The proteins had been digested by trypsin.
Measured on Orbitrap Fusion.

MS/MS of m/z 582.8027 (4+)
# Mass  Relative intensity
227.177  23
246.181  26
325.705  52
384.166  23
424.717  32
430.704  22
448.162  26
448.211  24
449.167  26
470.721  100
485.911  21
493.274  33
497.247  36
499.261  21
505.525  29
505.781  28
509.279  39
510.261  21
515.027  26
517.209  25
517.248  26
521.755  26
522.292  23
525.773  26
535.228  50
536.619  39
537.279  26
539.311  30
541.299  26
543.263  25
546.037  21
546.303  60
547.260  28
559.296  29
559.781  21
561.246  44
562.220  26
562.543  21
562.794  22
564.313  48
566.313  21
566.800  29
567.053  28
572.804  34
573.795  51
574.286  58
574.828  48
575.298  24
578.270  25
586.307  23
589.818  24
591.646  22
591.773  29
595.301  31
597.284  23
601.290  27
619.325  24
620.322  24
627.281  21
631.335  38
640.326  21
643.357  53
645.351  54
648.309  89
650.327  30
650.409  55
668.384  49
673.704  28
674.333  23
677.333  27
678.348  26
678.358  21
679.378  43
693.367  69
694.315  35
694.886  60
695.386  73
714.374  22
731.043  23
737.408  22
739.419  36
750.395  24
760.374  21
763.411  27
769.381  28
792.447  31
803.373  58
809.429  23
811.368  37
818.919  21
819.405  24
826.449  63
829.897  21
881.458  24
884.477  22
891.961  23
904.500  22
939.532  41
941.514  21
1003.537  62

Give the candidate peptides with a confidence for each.
#1 M(+15.99)YHLLEHVGTKPNVFYHVK, 99%

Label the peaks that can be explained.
{"470.721": "b7²⁺", "695.386": "y12²⁺+i", "693.367": "y5", "1003.537": "y8", "694.886": "y12²⁺", "546.303": "y4", "803.373": "b6", "645.351": "y11²⁺", "561.246": "b4", "509.279": "y13³⁺", "497.247": "b4-CH4SO", "493.274": "HLLE internal", "792.447": "y6", "566.800": "parent-CH4SO⁴⁺", "567.053": "parent-CH4SO⁴⁺+i", "763.411": "y13²⁺", "448.162": "b3", "246.181": "y2", "674.333": "b5", "384.166": "b3-CH4SO", "891.961": "b15²⁺", "884.477": "y15²⁺", "760.374": "b13-NH3²⁺", "566.313": "y9²⁺", "818.919": "y14-H2O²⁺"}

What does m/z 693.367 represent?
The peak at m/z 693.367 is assigned to y5, which represents the last 5 residues (FYHVK), charge 1+.

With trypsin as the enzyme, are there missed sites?
Missed cleavages: none.

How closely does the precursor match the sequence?
Calc. m/z 582.8044, error -2.9 ppm.

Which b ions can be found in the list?
b3, b4, b5, b6, b7 and b15.